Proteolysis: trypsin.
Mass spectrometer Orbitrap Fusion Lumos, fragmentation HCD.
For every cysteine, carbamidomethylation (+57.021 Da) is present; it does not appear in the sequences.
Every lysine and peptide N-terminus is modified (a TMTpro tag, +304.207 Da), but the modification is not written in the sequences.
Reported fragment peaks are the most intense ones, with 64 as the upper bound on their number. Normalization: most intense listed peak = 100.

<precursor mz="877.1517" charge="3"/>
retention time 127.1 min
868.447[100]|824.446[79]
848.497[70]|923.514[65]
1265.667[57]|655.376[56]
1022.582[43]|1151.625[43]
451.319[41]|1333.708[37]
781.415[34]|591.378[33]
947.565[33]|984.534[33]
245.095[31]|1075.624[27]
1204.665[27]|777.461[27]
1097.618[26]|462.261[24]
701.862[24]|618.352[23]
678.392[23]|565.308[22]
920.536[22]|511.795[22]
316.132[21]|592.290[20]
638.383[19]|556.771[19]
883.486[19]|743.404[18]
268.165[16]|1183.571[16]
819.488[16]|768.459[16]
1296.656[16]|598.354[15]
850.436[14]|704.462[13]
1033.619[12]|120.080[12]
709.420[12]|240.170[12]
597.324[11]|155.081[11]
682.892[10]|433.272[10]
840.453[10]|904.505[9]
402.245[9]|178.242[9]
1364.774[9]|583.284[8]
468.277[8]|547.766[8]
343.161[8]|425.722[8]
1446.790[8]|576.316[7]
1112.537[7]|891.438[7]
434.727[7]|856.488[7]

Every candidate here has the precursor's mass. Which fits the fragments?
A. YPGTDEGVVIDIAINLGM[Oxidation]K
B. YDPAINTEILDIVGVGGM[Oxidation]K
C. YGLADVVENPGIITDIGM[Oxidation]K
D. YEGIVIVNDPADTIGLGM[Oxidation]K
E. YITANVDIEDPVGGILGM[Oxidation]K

C = YGLADVVENPGIITDIGM[Oxidation]K.

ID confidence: firm, 99%
What each peak is: 268.165 [internal-PGI] | 343.161 [internal-VEN] | 451.319 [y1+] | 468.277 [b1+] | 591.378 [y3-CH4SO+] | 597.324 [internal-PGIITD] | 598.354 [y2+] | 638.383 [b3+] | 655.376 [y3+] | 682.892 [y10++] | 704.462 [y4-CH4SO+] | 709.420 [b4+] | 768.459 [y4+] | 819.488 [y5-CH4SO+] | 824.446 [b5+] | 883.486 [y5+] | 920.536 [y6-CH4SO+] | 923.514 [b6+] | 984.534 [y6+] | 1022.582 [b7+] | 1033.619 [y7-CH4SO+] | 1097.618 [y7+] | 1151.625 [b8+] | 1265.667 [b9+] | 1364.774 [y10+]
Likely also present: QGQYSPM[Oxidation]AIEEQVAVIYAGVR, 3+, precursor 877.13. Ions: 402.245 [y4+] | 565.308 [y5+] | 618.352 [b3+] | 678.392 [y6+] | 777.461 [y7+] | 781.415 [b4+] | 848.497 [y8+] | 868.447 [b5+] | 947.565 [y9+] | 1075.624 [y10+] | 1112.537 [b7+] | 1183.571 [b8+] | 1204.665 [y11+] | 1296.656 [b9+] | 1333.708 [y12+] | 1446.790 [y13+]